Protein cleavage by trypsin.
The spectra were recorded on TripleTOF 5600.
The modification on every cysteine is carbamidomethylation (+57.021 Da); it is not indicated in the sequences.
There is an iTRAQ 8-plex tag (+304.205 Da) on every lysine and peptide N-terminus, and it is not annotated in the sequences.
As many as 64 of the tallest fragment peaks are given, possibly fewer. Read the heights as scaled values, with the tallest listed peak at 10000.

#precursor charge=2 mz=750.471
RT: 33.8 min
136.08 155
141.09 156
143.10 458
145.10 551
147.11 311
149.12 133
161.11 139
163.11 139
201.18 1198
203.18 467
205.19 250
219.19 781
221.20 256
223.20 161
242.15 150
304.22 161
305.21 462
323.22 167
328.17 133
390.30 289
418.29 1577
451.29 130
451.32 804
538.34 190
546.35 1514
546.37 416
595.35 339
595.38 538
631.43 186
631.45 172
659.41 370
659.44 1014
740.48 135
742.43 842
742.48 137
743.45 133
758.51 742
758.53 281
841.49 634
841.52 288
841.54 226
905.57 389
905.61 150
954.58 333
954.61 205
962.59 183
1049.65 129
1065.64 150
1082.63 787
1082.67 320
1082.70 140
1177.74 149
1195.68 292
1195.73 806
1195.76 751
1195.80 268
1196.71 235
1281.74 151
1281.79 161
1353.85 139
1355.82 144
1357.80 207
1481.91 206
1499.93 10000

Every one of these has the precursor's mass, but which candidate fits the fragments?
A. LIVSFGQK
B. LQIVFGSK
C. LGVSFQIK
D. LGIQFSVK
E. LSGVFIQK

B
Matched b and y ions stand at 3 for A, 12 for B, 3 for C, 3 for D and 3 for E.

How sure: 99%
Assigned peaks: 451.32 (y1), 538.34 (y2), 595.38 (y3), 742.43 (y4), 841.52 (y5), 954.58 (y6), 1082.63 (y7), 418.29 (b1), 546.35 (b2), 659.44 (b3), 758.51 (b4), 905.57 (b5), 962.59 (b6), 1065.64 (y7-NH3), 740.48 (b4-H2O), 390.30 (a1), 631.45 (a3), 1499.93 (precursor), 305.21 (intact tag)